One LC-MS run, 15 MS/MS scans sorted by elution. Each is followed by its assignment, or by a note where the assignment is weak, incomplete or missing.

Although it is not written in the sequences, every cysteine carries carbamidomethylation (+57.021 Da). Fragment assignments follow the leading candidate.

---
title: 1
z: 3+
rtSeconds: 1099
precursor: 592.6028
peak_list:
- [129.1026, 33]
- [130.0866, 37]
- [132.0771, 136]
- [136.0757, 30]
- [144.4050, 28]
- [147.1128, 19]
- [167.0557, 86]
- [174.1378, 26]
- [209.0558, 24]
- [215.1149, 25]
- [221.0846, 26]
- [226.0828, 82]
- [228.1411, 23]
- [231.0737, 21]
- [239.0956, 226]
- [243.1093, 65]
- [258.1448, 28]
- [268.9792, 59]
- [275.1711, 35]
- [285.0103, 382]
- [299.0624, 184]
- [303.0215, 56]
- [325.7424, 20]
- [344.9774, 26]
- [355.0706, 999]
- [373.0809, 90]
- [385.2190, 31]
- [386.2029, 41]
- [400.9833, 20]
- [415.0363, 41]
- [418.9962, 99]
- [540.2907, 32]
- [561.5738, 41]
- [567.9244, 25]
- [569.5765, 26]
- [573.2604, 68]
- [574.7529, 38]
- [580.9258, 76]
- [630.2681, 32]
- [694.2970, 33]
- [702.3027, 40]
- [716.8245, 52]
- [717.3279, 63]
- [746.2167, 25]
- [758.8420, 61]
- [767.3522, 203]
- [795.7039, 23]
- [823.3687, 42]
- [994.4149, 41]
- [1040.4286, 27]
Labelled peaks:
129.1026 → y1-H2O
130.0866 → y1-NH3
136.0757 → Imm-Y
147.1128 → y1
215.1149 → a2
226.0828 → b2-NH3
243.1093 → b2
258.1448 → y2-NH3
275.1711 → y2
385.2190 → y3-H2O
386.2029 → y3-NH3
540.2907 → y4
716.8245 → y11^2
717.3279 → y11^2 13C
758.8420 → y12-NH3^2
767.3522 → y12^2
Top candidate: NQTAERDEYEHQQK
Assignment confidence: good
Mods: none
Calculated mass: 1774.7871 Da
Bonds covered: 5 of 13
Protein: Heat shock protein 8 (HSPA8, A0A671U983)
Observed mass: 1774.787 Da
Order not fixed by the main ion series: N1-Q2, A4-E10, H11-Q12

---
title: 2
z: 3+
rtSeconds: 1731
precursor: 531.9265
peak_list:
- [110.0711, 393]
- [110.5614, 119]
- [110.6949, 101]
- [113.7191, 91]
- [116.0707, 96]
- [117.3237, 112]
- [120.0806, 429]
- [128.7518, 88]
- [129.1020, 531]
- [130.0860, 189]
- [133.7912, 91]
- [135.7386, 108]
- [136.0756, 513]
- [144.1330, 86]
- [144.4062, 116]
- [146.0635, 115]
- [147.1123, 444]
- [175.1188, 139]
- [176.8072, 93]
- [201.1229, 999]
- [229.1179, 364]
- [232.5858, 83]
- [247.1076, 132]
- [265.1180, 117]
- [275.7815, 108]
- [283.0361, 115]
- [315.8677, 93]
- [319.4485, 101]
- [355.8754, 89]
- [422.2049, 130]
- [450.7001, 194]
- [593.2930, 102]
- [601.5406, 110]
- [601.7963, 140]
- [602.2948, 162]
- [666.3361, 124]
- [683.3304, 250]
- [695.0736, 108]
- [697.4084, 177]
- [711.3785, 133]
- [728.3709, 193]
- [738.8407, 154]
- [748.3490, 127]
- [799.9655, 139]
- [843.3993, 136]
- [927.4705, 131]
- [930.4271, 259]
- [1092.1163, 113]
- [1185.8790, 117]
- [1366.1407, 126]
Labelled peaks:
110.0711 → Imm-H
120.0806 → Imm-F
129.1020 → y1-H2O
130.0860 → y1-NH3
136.0756 → Imm-Y
147.1123 → y1
201.1229 → a2
229.1179 → b2
601.7963 → y11^2
602.2948 → y11^2 13C
683.3304 → y12^2
697.4084 → y6
738.8407 → y13-H2O^2
927.4705 → y8
Top candidate: VEYGFADDRHSAVK
Assignment confidence: good
Mods: none
Calculated mass: 1592.7583 Da
Bonds covered: 5 of 13
Protein: UDP-glucose ceramide glucosyltransferase-like 1 (UGGT1, A0A671YMB6)
Observed mass: 1592.758 Da
Order not fixed by the main ion series: V1-E2, G4-A6, R9-V13

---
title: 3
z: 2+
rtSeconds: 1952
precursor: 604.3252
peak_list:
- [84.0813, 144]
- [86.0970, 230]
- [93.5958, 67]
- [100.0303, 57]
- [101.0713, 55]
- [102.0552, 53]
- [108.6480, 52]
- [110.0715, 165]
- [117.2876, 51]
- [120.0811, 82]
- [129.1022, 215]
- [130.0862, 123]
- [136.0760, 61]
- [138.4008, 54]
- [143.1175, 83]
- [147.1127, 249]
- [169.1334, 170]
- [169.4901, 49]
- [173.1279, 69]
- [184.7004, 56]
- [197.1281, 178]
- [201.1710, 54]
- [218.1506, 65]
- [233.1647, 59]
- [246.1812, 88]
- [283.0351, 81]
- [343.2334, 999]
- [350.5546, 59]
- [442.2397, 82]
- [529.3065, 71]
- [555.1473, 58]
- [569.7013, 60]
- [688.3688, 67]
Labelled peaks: none
Top candidate: unassigned
Observed mass: 1206.636 Da

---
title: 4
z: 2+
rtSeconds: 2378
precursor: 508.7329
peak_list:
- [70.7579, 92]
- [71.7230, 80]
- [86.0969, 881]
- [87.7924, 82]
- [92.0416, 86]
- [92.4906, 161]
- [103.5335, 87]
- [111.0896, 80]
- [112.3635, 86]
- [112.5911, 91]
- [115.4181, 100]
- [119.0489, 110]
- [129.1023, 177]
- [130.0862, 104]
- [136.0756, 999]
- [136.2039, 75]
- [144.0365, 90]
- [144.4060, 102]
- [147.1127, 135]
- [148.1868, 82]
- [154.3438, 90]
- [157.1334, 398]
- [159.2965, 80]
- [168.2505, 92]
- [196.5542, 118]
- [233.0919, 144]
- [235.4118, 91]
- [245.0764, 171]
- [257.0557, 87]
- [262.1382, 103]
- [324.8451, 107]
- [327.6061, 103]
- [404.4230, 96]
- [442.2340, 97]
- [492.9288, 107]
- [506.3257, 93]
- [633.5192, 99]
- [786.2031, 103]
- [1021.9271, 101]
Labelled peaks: none
Top candidate: none found
Observed mass: 1015.451 Da

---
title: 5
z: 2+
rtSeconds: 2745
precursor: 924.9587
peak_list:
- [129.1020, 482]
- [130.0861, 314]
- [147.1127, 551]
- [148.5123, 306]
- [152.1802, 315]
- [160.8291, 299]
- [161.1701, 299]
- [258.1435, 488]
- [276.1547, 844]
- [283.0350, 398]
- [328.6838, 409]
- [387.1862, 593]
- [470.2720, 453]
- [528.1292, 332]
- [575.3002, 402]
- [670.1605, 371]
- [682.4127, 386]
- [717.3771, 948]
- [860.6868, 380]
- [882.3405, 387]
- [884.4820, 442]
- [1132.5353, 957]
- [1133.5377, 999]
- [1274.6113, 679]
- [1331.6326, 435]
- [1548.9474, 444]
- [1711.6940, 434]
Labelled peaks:
129.1020 → y1-H2O
130.0861 → y1-NH3
147.1127 → y1
258.1435 → y2-H2O
276.1547 → y2
387.1862 → y3-H2O
470.2720 → b4
575.3002 → y5
717.3771 → y7
1132.5353 → b10
1133.5377 → b10 13C
1274.6113 → b12
1331.6326 → b13
Top candidate: VRVDQYQGADAAGLEEK
Assignment confidence: good
Mods: none
Calculated mass: 1847.9014 Da
Bonds covered: 6 of 16
Protein: Thioredoxin-like 1 (TXNL1, A0A671V7N9)
Observed mass: 1847.903 Da
Order not fixed by the main ion series: V1-D4, Q5-D10, L14-E15

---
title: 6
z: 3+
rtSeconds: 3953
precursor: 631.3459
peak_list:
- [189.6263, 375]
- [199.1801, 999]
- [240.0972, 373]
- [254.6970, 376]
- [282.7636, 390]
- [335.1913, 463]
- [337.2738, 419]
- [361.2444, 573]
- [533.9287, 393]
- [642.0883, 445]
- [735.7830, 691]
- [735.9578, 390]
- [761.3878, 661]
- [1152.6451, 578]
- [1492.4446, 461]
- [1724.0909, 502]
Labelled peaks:
199.1801 → a2
361.2444 → y3
1152.6451 → y10
Top candidate: LLQQQEQDQGLHLTIK
Assignment confidence: tentative
Observed mass: 1891.016 Da

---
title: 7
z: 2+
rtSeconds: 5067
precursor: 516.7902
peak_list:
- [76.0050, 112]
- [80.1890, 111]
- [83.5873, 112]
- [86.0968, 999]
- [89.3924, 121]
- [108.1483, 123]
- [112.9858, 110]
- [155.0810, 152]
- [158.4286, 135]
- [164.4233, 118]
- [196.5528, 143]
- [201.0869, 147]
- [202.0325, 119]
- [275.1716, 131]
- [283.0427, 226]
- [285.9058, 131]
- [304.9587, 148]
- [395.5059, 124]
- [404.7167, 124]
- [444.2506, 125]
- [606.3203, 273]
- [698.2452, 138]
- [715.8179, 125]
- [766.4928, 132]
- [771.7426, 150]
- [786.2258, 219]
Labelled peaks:
86.0968 → Imm-L/I
201.0869 → b2
275.1716 → y3
606.3203 → y6
Top candidate: EALLPFSAGK
Assignment confidence: good
Mods: none
Calculated mass: 1031.5651 Da
Bonds covered: 3 of 9
Protein: Cytochrome P450, family 2, subfamily N, polypeptide 13 (LOC115592003, A0A671VYZ4)
Observed mass: 1031.566 Da
Order not fixed by the main ion series: E1-A2, P5-S7, A8-K10

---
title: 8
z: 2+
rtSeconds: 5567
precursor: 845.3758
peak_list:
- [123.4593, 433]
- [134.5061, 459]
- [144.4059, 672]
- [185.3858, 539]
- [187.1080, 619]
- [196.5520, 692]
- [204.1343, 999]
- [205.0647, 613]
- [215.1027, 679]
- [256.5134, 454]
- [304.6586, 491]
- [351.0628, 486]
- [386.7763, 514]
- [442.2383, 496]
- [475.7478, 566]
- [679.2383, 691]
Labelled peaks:
187.1080 → y2-NH3
204.1343 → y2
205.0647 → b2
Top candidate: GM[+15.9949]SNDDAMSAYITLGK
Assignment confidence: tentative
Other contenders: GMSNDDAM[+15.9949]SAYITLGK - speculative
These differ only in where the modification sits.
Observed mass: 1688.737 Da

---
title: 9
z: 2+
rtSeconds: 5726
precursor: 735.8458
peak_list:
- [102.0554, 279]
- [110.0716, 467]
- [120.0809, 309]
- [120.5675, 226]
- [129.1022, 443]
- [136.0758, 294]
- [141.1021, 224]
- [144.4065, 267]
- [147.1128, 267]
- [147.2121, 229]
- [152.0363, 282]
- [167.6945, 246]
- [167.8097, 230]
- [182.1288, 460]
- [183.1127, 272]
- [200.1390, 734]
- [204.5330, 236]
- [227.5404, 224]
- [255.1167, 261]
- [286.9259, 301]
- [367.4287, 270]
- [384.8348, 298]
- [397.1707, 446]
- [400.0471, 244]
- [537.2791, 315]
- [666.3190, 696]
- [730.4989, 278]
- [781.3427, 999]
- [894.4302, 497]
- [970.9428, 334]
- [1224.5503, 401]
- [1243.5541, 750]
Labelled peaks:
102.0554 → Imm-E
120.0809 → Imm-F
136.0758 → Imm-Y
200.1390 → a2
397.1707 → b4-NH3
537.2791 → y4
666.3190 → y5
781.3427 → y6
894.4302 → y7
1243.5541 → y10
Top candidate: QVADYLDEFQSR
Assignment confidence: good
Mods: none
Calculated mass: 1469.6787 Da
Bonds covered: 5 of 11
Protein: Apolipoprotein Ea (A0A671Z2J6)
Observed mass: 1469.677 Da
Order not fixed by the main ion series: Q1-V2, A3-Y5, F9-R12

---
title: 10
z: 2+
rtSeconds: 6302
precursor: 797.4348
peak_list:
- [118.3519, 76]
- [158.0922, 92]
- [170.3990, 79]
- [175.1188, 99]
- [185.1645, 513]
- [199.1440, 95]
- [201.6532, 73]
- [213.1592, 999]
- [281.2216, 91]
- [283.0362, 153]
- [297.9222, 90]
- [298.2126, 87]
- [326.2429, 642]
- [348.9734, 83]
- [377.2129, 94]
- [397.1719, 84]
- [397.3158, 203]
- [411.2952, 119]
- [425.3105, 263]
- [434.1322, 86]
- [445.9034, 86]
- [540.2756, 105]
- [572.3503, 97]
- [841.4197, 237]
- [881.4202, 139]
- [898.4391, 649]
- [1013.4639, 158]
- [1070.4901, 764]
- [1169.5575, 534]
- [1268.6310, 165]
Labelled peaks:
158.0922 → y1-NH3
175.1188 → y1
185.1645 → a2
199.1440 → internal VV
213.1592 → b2
326.2429 → b3
377.2129 → y3
397.3158 → a4
425.3105 → b4
540.2756 → y4
841.4197 → y7
881.4202 → y8-NH3
898.4391 → y8
1013.4639 → y9
1070.4901 → y10
1169.5575 → y11
1268.6310 → y12
Top candidate: VIIVVGDGPGFYTTR
Assignment confidence: firm
Mods: none
Calculated mass: 1592.8562 Da
Bonds covered: 10 of 14
Protein: Trifunctional enzyme subunit alpha, mitochondrial (HADHA, A0A671Z208)
Observed mass: 1592.855 Da
Order not fixed by the main ion series: V1-I2, P9-F11

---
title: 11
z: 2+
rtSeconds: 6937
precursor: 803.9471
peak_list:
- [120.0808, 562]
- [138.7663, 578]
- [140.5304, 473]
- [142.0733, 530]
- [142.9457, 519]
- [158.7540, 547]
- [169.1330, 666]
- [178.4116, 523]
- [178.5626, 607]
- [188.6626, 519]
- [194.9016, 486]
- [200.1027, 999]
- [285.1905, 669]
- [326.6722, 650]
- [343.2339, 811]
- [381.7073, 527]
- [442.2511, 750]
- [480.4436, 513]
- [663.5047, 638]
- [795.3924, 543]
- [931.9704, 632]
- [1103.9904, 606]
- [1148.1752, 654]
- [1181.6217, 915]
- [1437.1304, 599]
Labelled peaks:
200.1027 → b3
343.2339 → y3
1181.6217 → y11
Top candidate: AGALLGMSTSYIVPVK
Assignment confidence: tentative
Observed mass: 1605.880 Da

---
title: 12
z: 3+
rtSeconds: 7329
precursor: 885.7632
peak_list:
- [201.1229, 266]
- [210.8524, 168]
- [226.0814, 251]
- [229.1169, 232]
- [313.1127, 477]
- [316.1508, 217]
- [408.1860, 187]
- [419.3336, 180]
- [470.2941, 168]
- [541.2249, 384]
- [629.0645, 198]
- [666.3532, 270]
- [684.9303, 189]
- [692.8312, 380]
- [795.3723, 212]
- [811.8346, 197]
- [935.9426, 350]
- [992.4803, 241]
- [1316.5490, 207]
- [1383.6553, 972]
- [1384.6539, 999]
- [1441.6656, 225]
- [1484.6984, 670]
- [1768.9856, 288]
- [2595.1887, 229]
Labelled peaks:
201.1229 → internal SI
226.0814 → b2-H2O
229.1169 → internal ID
313.1127 → b3-H2O
316.1508 → internal SID
541.2249 → b5-H2O
666.3532 → y5
935.9426 → y16^2
992.4803 → y17^2
1383.6553 → y11
1384.6539 → y11 13C
1484.6984 → y12
Top candidate: ENSIDILGDTITPYNVEDSERFK
Assignment confidence: tentative
Observed mass: 2654.268 Da

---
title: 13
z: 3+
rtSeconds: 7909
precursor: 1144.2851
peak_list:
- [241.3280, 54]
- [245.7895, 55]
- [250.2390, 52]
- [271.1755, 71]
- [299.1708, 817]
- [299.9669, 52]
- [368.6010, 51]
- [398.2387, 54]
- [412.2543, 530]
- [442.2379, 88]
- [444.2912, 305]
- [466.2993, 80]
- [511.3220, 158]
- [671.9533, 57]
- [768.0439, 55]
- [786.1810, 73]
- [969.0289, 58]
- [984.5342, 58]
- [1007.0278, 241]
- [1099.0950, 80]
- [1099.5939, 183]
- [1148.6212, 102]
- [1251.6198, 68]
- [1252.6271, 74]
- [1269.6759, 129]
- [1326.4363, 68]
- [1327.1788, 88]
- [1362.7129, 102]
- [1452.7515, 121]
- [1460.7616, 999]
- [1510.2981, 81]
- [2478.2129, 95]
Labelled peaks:
271.1755 → a3
299.1708 → b3
412.2543 → b4
444.2912 → y4
511.3220 → b5
984.5342 → y10
1007.0278 → y21^2
1099.0950 → y23^2
1099.5939 → y23^2 13C
1148.6212 → y24^2
1269.6759 → y26^2
1327.1788 → y27^2
1362.7129 → y28^2
1460.7616 → y30^2
1510.2981 → y31^2
Top candidate: NLALVPVADNQVALPSSSGVGAMVRPVTGADVGIR
Assignment confidence: good
Mods: none
Calculated mass: 3429.8402 Da
Bonds covered: 11 of 34
Protein: Syndecan binding protein (syntenin) 2 (sdcbp2, A0A671WV36)
Observed mass: 3429.833 Da
Order not fixed by the main ion series: N1-A3, P6-V7, N10-Q11, A13-L14, P15-R25, P26-D31, V32-R35

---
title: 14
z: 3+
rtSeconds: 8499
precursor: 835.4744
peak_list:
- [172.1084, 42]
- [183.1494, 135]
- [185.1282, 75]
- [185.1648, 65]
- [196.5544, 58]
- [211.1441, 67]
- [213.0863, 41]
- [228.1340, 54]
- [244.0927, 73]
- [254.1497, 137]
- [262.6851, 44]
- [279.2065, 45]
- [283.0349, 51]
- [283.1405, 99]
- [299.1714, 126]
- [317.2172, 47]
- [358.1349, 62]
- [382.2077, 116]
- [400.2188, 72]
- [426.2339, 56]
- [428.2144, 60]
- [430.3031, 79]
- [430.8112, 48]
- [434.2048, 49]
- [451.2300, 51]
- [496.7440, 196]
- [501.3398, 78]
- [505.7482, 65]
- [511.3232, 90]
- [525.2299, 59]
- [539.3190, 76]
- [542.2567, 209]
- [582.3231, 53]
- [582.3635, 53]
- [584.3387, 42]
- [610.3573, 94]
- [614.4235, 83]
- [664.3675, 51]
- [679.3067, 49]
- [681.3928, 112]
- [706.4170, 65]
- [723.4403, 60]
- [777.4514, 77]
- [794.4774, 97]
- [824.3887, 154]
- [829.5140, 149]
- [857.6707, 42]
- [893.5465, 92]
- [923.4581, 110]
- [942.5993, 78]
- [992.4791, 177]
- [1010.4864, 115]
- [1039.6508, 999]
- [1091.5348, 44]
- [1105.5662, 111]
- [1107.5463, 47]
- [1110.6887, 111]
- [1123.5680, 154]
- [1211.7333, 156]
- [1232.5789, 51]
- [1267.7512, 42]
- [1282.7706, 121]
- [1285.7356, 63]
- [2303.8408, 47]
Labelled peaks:
183.1494 → internal PL-CO
185.1282 → b2
211.1441 → internal PL
228.1340 → internal QV
244.0927 → internal NE
283.1405 → internal PGQ
299.1714 → b3
317.2172 → y3
358.1349 → internal NEN
382.2077 → internal PGQV
400.2188 → a4
426.2339 → internal PLTN
428.2144 → b4
430.3031 → y4
501.3398 → y5
511.3232 → y10-H2O^2
525.2299 → b5-NH3
539.3190 → internal PLTNL
542.2567 → b5
582.3231 → internal PGQVSL
610.3573 → internal PLTNLA
614.4235 → y6
679.3067 → b7-NH3
824.3887 → b8
829.5140 → y8
923.4581 → b9
942.5993 → y9
992.4791 → b10-H2O
1010.4864 → b10
1039.6508 → y10
1105.5662 → b11-H2O
1110.6887 → y11
1123.5680 → b11
1211.7333 → y12
1282.7706 → y13
Top candidate: IANENPGQVSLVATAPLTNLALAVK
Assignment confidence: firm
Mods: none
Calculated mass: 2503.4010 Da
Bonds covered: 18 of 24
Protein: Si:dkey-4e7.3 (si:dkey-4e7.3, A0A671XPV5)
Observed mass: 2503.401 Da
Order not fixed by the main ion series: I1-A2, P6-Q8, T18-N19, A23-K25

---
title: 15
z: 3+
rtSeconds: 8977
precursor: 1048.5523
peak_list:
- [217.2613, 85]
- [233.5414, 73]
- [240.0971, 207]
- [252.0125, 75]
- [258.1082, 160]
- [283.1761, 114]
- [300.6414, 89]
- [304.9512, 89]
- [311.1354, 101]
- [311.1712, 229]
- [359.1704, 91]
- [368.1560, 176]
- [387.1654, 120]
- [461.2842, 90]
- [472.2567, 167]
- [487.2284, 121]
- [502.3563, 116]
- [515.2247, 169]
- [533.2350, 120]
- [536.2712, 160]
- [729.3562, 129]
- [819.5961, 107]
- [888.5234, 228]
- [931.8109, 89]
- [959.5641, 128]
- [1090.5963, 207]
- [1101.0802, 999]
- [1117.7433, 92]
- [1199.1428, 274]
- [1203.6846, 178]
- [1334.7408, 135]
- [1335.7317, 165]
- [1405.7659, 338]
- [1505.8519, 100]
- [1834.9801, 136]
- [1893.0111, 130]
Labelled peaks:
240.0971 → b2-H2O
258.1082 → b2
311.1354 → b3-H2O
311.1712 → internal VPGG
368.1560 → b4-H2O
461.2842 → y4
515.2247 → b5-H2O
533.2350 → b5
729.3562 → b7-H2O
888.5234 → y8
959.5641 → y9
1090.5963 → y10
1101.0802 → y22^2
1199.1428 → y24^2
1203.6846 → y11
1334.7408 → y12
1405.7659 → y13
Top candidate: EQAGFITPVPGGVGPMTVAMLMANTVLSAKR
Assignment confidence: good
Mods: none
Calculated mass: 3142.6341 Da
Bonds covered: 11 of 30
Protein: C-1-tetrahydrofolate synthase, cytoplasmic (MTHFD1, A0A671XDP8)
Observed mass: 3142.635 Da
Order not fixed by the main ion series: E1-Q2, A3-F5, I6-T7, P8-V9, P10-V18, N24-L27, S28-R31

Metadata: Biological source: Sparus aurata. The sample: material: liver; trial: overcrowding; time: 54 days. Digestion of the proteins employed trypsin. Run on Q Exactive.